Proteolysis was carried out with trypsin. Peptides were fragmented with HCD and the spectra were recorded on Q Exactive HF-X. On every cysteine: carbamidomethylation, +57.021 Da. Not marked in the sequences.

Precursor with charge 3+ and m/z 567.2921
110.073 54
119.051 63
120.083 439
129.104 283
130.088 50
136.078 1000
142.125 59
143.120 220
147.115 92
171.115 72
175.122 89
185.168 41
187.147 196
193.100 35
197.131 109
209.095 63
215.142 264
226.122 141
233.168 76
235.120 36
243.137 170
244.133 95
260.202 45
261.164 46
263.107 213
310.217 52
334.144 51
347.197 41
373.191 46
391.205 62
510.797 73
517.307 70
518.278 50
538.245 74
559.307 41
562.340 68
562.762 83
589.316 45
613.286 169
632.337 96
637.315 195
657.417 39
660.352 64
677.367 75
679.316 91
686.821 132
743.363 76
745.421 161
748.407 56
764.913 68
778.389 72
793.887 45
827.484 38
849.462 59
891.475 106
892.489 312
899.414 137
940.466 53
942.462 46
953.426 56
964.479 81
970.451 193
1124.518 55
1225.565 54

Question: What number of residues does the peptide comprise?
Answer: Peptide length = 15 residues.

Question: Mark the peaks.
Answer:
  175.122 y1
  562.340 y5
  677.367 y6
  748.407 y7
  849.462 y8
  964.479 y9
  1124.518 y10
  562.762 y10(2+)
  1225.565 y11
  613.286 y11(2+)
  686.821 y12(2+)
  743.363 y13(2+)
  793.887 y14(2+)
  215.142 b2
  197.131 b2-H2O
  310.217 b3-H2O
  187.147 a2
  120.083 F immonium

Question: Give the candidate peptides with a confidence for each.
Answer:
- ITLFTCDTADATSKR [almost certain, 99%]

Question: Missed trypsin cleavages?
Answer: Yes: after K14 (1 in all).

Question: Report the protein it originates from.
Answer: Class A sortase (CNY62_08550, A0A1D2LW14, Brochothrix thermosphacta), residues 192 to 206 (shared; other genes: 1).